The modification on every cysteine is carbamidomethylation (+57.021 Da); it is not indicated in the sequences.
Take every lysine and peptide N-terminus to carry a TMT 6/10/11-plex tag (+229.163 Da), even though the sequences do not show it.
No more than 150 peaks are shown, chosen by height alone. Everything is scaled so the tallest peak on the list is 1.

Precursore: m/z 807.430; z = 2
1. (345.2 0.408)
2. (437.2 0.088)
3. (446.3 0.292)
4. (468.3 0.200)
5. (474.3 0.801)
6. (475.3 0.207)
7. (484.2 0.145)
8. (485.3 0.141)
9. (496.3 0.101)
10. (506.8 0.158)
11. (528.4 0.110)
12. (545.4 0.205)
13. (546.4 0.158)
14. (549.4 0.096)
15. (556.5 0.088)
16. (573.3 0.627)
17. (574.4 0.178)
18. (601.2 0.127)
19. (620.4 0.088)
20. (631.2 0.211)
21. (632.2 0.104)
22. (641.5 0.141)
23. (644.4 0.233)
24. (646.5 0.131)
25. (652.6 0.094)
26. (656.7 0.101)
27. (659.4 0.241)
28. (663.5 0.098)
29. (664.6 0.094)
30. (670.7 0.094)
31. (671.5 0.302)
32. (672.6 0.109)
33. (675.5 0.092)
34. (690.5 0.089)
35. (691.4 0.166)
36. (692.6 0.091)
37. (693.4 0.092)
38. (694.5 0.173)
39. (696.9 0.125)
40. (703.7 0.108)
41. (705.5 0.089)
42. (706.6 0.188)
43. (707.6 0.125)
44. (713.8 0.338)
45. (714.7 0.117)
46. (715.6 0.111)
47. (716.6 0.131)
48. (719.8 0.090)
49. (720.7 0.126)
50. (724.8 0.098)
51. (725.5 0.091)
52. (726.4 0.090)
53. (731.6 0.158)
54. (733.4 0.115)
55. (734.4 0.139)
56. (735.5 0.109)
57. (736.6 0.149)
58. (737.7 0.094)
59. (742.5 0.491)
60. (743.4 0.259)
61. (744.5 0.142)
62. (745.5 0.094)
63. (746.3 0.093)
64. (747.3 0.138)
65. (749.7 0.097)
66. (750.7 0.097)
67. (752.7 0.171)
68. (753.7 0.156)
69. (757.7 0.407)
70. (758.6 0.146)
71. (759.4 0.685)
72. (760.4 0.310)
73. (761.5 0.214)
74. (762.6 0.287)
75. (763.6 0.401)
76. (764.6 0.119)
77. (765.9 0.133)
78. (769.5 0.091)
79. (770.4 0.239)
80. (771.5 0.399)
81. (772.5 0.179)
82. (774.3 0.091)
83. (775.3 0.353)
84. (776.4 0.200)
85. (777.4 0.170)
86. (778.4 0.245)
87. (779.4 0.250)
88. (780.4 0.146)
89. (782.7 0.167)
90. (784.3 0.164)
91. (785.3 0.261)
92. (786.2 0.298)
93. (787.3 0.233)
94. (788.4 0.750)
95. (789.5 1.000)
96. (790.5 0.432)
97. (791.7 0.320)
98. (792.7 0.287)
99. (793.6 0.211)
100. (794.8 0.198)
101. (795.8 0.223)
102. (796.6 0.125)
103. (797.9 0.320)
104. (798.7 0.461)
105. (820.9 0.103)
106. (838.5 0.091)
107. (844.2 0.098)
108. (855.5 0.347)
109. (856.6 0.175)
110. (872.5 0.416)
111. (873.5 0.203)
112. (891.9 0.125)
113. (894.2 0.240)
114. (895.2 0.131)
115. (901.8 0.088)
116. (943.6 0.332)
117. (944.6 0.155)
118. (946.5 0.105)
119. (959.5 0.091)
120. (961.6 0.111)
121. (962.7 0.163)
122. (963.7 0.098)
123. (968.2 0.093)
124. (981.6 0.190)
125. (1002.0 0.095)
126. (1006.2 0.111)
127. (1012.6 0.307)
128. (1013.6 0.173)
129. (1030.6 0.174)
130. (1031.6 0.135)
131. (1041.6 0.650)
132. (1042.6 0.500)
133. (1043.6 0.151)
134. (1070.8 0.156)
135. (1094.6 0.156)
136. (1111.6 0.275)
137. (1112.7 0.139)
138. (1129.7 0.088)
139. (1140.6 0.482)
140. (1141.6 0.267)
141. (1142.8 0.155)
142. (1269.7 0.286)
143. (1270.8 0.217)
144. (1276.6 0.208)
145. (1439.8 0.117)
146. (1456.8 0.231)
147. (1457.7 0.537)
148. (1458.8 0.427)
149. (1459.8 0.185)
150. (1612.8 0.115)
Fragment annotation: 485.3: y3+ +FYR, 671.5: y5+ +SV, 742.5: y6+ +A, 855.5: y7+ +I, 1041.6: y8+ +W, 1140.6: y9+ +V, 1269.7: y10+ +E, 345.2: b1+ +D, 474.3: b2+ +E, 573.3: b3+ +V, 759.4: b4+ +W, 872.5: b5+ +I, 943.6: b6+ +A, 1030.6: b7+ +S, 1129.7: b8+ +V, 1276.6: b9+ +F, 1439.8: b10+ +Y, 468.3: y3-NH3+, 838.5: y7-NH3+, 1012.6: b7-H2O+, 1111.6: b8-H2O+, 446.3: a2+, 545.4: a3+, 798.7: parent-H2O++, 475.3: b2+ 13C, 574.4: b3+ 13C, 672.6: y5+ 13C, 743.4: y6+ 13C, 760.4: b4+ 13C, 856.6: y7+ 13C, 873.5: b5+ 13C, 944.6: b6+ 13C, 1013.6: b7-H2O+ 13C, 1031.6: b7+ 13C, 1042.6: y8+ 13C, 1112.7: b8-H2O+ 13C, 1141.6: y9+ 13C, 1270.8: y10+ 13C
Peptide: DEVWIASVFYR (prob. 99%)
Calculated mass: 1612.8452 Da
Matched intensity: 36%
Organism: Synechococcus elongatus
Neutral mass: 1612.845 Da

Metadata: Sampled organism(s): Synechococcus elongatus PCC 7942 = FACHB-805. Recorded for this sample: strain: PCC 7942; time: dawn; extract: soluble supernatant fraction. The proteins had been digested by trypsin. The mass spectrometer used was Orbitrap Fusion Lumos, with CID as the fragmentation method. Fragments were measured at unit resolution, so match them within 0.5 m/z.